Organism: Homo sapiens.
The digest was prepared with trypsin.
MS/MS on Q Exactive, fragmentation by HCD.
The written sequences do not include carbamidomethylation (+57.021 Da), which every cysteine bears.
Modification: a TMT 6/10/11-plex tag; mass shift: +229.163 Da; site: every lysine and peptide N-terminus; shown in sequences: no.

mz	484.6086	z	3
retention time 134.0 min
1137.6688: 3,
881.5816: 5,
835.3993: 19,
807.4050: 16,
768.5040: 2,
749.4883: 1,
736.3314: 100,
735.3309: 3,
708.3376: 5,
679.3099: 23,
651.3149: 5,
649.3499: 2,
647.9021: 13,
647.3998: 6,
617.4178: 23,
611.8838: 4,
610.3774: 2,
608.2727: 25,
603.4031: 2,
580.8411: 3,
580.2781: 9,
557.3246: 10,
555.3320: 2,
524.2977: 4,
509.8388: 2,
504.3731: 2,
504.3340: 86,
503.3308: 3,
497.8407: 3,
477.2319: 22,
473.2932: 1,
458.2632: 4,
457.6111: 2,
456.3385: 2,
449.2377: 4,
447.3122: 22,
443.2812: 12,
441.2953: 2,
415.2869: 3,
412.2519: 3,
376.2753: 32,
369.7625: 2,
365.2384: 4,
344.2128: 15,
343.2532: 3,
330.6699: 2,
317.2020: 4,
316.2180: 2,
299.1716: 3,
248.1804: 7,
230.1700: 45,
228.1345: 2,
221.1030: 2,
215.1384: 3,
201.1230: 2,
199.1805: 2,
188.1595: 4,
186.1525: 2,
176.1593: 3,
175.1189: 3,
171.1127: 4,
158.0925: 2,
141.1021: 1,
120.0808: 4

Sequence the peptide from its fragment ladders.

Charge 3+ and m/z 484.6086 put the neutral mass of the precursor at 1450.804 Da.

The y ions, taken from the C-terminus, build up from water plus a proton (19.018):
y1 376.2753: +357.2575 = K(+229.16)
y2 447.3122: +71.0369 = A
y3 504.3340: +57.0218 = G
y4 617.4178: +113.0838 = L/I
Spacing between the final y ion and MH+: 834.39 = a gap (residues unknown)

b series (read from the N-terminus; start 1.007, a proton):
b1 317.2020: +316.1947 = S with the terminal +229.16
b2 477.2319: +160.0299 = C(+57.02)
b3 608.2727: +131.0408 = M
b4 679.3099: +71.0372 = A
b5 736.3314: +57.0215 = G
b6 835.3993: +99.0679 = V

Calculated mass 1450.804 Da; matched peptide SCMAGVLGAK. Caveat: nothing in these steps tells L from I.

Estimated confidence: 99%
Peak assignments: y1 +K 376.2753 | y2 +A 447.3122 | y3 +G 504.3340 | y4 +L 617.4178 | b1 +S 317.2020 | b2 +C 477.2319 | b3 +M 608.2727 | b4 +A 679.3099 | b5 +G 736.3314 | b6 +V 835.3993 | a2 449.2377 | a3 580.2781 | a4 651.3149 | a5 708.3376 | a6 807.4050 | internal LG 171.1127 | internal AGV 228.1345 | intact tag 230.1700